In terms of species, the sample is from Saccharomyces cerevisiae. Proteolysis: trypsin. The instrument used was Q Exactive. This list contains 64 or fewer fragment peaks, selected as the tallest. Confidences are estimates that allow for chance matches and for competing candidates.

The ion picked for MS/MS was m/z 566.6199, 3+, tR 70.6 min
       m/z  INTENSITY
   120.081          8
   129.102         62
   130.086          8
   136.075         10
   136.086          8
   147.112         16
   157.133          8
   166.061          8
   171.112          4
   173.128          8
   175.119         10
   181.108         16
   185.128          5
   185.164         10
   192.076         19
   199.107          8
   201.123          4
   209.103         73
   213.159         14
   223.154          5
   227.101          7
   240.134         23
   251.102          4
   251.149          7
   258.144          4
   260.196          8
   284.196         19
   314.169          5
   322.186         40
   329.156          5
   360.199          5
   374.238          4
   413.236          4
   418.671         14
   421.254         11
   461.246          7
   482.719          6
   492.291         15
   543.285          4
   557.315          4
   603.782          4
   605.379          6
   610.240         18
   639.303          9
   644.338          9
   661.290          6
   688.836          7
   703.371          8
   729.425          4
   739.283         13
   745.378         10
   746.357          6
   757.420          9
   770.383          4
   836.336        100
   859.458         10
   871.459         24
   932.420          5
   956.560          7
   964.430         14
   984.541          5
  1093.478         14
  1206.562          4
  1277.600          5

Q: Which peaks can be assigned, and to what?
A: {"y7": 836.336, "b2": 209.103, "b3": 322.186, "internal EK-18": 240.134, "internal LVA": 284.196, "y5": 610.240, "a2": 181.108, "b5": 492.291, "y7^2": 418.671, "y8": 964.430, "y9": 1093.478, "internal LV": 213.159, "y6": 739.283, "b4": 421.254, "y13^2": 745.378, "y1": 175.119, "internal LV-28": 185.164, "y11^2": 639.303, "internal AI-28": 157.133, "internal PE-28": 199.107, "internal HL": 251.149, "y12^2": 688.836, "y4": 461.246, "internal PE": 227.101, "y8^2": 482.719, "b6": 605.379, "internal AI": 185.128, "internal AIE": 314.169, "y11": 1277.600, "y3": 360.199, "internal HL-28": 223.154, "internal VA": 171.112, "y10^2": 603.782, "y10": 1206.562, "internal EK": 258.144, "internal VAIE": 413.236}

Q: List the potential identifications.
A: AHLVAIEKPEC[Methylthio]TGQR
Chance of being right: 99%
Could also be: none

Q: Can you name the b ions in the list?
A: b2, b3, b4, b5 and b6.